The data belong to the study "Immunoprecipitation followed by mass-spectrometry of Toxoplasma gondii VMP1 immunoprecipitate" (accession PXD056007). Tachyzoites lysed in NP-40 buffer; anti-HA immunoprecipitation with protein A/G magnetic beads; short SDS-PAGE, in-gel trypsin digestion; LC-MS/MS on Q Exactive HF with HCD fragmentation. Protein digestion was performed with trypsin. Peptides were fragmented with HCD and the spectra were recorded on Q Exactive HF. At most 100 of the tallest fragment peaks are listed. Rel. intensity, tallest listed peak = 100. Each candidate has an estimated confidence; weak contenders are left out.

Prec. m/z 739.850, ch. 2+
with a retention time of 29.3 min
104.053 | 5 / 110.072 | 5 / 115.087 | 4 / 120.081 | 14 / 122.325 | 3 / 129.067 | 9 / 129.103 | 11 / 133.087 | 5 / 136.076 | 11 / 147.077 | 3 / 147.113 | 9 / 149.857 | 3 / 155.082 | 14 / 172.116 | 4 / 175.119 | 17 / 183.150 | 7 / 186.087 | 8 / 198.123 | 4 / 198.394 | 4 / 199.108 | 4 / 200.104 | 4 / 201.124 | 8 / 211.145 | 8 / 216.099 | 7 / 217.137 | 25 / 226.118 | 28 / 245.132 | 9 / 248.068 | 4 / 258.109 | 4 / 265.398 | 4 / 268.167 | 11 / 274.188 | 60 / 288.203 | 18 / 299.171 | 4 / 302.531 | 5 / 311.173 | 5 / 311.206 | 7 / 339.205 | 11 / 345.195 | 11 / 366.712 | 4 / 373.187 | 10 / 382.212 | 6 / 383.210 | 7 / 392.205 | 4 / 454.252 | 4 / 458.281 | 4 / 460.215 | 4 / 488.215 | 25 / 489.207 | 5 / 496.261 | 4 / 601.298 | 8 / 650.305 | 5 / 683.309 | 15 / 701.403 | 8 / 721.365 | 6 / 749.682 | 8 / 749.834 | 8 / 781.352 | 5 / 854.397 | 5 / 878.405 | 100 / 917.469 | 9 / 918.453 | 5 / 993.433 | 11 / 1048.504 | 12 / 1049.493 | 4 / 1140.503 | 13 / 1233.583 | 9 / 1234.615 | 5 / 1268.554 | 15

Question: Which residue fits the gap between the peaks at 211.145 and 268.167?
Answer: Between the peaks lies a gap of 57.022, matching glycine (G), for which the residue mass is 57.021.

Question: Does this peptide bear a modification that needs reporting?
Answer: No, there is none to report.

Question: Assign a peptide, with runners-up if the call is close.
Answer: {"LPGAFDPMSSSDVR": "99%"}

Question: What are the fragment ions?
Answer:
| m/z | ion |
|---|---|
| 175.119 | y1+ |
| 274.188 | y2+ |
| 650.305 | y6+ |
| 781.352 | y7+ |
| 878.405 | y8+ |
| 993.433 | y9+ |
| 1140.503 | y10+ |
| 1268.554 | y12+ |
| 683.309 | y13++ |
| 211.145 | b2+ |
| 268.167 | b3+ |
| 339.205 | b4+ |
| 601.298 | b6+ |
| 488.215 | y9-H2O++ |
| 183.150 | a2+ |
| 311.206 | a4+ |
| 129.067 | int GA |
| 155.082 | int PG |
| 226.118 | int PGA |
| 373.187 | int PGAF |
| 104.053 | M immonium |
| 120.081 | F immonium |

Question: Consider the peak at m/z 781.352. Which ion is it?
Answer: That's y7+ at m/z 781.352, in other words the last 7 residues (MSSSDVR), charge 1+.

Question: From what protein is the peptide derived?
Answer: Rhoptry neck protein 8 (TGRH88_017600, B7UDF2), residues 102 to 115.

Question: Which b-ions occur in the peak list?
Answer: b2, b3, b4 and b6.